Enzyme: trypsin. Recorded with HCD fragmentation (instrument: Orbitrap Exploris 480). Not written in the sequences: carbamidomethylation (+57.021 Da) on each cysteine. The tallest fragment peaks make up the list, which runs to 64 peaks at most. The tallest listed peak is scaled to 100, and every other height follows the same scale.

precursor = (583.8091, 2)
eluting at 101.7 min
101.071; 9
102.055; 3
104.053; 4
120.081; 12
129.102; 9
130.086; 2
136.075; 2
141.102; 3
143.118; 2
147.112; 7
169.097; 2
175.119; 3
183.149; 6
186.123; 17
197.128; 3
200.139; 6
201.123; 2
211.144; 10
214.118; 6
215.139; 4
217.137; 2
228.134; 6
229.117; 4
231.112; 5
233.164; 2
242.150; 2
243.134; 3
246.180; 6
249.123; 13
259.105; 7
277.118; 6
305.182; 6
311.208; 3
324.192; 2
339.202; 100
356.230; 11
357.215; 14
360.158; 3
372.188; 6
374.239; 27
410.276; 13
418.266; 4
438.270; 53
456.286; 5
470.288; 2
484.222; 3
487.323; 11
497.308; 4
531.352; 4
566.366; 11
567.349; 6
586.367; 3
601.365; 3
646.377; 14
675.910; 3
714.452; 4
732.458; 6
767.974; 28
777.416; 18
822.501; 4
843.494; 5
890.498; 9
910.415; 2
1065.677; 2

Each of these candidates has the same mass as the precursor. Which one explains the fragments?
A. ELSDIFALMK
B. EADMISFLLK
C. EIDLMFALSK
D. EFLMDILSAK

Answer: D (EFLMDILSAK).

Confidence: 99%
Ion assignments: [(102.055, "a1"), (104.053, "imm. M"), (120.081, "imm. F"), (129.102, "y1-H2O"), (130.086, "y1-NH3"), (147.112, "y1"), (200.139, "y2-H2O"), (201.123, "y2-NH3"), (249.123, "a2"), (259.105, "b2-H2O"), (277.118, "b2"), (305.182, "y3"), (360.158, "LMD internal"), (372.188, "b3-H2O"), (418.266, "y4"), (531.352, "y5"), (646.377, "y6"), (777.416, "y7"), (890.498, "y8")]